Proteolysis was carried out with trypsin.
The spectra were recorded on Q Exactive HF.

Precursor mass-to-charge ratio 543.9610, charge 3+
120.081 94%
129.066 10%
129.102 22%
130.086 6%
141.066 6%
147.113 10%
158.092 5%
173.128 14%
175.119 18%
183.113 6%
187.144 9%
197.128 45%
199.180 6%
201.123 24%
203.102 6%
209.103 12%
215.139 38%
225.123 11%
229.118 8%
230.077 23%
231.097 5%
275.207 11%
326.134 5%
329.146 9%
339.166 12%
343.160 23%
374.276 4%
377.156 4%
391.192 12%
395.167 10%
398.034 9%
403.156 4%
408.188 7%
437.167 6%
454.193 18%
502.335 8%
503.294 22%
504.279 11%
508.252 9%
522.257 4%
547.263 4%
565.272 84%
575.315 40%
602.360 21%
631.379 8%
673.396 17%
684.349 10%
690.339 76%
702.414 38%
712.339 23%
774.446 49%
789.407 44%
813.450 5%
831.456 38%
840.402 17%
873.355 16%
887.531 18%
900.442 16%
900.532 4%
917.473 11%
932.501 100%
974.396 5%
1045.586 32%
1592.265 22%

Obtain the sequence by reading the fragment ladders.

Precursor: m/z 543.9610; charge: 3+; neutral mass: 1628.861 Da.

From a start of water plus a proton (19.018), the y ions read from the C-terminal end:
y1 147.113: +128.095 = K
y2 275.207: +128.094 = K
y3 374.276: +99.069 = V
y4 502.335: +128.059 = Q
y5 631.379: +129.044 = E
y6 702.414: +71.035 = A
y7 831.456: +129.042 = E
y8 932.501: +101.045 = T
y9 1045.586: +113.085 = L/I
Beyond the last y ion, up to the whole peptide (MH+): 584.28 = a stretch of undetermined residues

So far the sequence reads (584.28 Da)LTEAEQVKK, with masses in place of the unread parts. Read L as L or I.

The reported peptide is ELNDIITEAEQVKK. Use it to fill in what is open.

The gap of 584.28 is ELNDI, calculated 584.281.
Whole peptide: calculated 1628.862 Da, measured 1628.861.

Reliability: 99%
Explained peaks: {"y1": 147.113, "y2": 275.207, "y3": 374.276, "y4": 502.335, "y5": 631.379, "y6": 702.414, "y7": 831.456, "y8": 932.501, "y9": 1045.586, "y1-18": 129.102, "y1-17": 130.086, "y7-18": 813.450, "b2-18": 225.123, "b3-18": 339.166, "b4-18": 454.193, "a2": 215.139, "int AEQ": 329.146, "int LND": 343.160}
Another precursor seems to contribute: HAADLGFQVDALSER/3 at m/z 543.61, with y1 175.119, b2 209.103, y3 391.192, b4 395.167, y4 504.279, b5 508.252, b6 565.272, y5 575.315, y6 690.339, b7 712.339, y7 789.407, b8 840.402, y8 917.473